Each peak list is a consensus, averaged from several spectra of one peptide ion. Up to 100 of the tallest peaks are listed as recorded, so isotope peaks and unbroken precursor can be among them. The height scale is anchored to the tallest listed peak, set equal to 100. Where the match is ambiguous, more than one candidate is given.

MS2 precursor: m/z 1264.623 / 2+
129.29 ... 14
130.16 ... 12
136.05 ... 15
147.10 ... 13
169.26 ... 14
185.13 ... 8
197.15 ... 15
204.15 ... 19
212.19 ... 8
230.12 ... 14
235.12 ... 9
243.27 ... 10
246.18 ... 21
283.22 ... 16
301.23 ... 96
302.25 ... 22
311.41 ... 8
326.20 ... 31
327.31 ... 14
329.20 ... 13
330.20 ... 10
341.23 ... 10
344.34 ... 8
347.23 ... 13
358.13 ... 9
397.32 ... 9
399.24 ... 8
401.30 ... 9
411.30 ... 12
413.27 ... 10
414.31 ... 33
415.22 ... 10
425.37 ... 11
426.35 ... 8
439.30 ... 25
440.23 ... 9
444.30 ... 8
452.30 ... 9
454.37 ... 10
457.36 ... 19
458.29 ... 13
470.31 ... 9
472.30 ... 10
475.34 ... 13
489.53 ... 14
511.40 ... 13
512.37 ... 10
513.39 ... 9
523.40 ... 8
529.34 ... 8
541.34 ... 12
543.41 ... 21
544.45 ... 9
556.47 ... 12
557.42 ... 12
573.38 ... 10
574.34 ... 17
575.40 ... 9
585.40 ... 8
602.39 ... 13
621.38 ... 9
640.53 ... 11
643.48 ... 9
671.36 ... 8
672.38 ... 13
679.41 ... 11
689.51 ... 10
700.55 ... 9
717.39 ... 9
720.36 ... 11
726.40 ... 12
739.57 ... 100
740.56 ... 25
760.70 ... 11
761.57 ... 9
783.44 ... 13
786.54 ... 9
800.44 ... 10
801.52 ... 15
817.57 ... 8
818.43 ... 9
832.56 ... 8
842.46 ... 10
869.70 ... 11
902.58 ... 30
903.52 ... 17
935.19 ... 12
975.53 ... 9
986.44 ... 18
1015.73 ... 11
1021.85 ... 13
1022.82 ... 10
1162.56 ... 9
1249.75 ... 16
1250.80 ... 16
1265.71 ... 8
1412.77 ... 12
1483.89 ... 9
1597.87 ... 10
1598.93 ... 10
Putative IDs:
1) MNTQVDEINAYSFLYPVELPGK (99%)
Calculated monoisotopic mass: 2527.2305 Da | Intensity explained: 43% | Residues whose order the peaks leave open: M1-N2, S12-F13, P16-V17
Peak assignments:
Y immonium: 136.05
y1: 147.10
y2: 204.15
b2: 246.18
y3-H2O: 283.22
y3: 301.23
b3-H2O: 329.20
b3: 347.23
y4-NH3: 397.32
y4: 414.31
y4 iso1: 415.22
b4-H2O: 457.36
b4: 475.34
y5: 543.41
y5 iso1: 544.45
b5: 574.34
b6-H2O: 671.36
b6-NH3: 672.38
b6: 689.51
y7: 739.57
y7 iso1: 740.56
b7-H2O: 800.44
b7: 818.43
y8: 902.58
y9: 1015.73
y11: 1249.75
y12: 1412.77
y13: 1483.89
y14: 1597.87
y14 iso1: 1598.93

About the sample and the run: In terms of species, the sample is from Zea mays. Method used for fragmentation: HCD. Fragment tolerance: 0.5 m/z.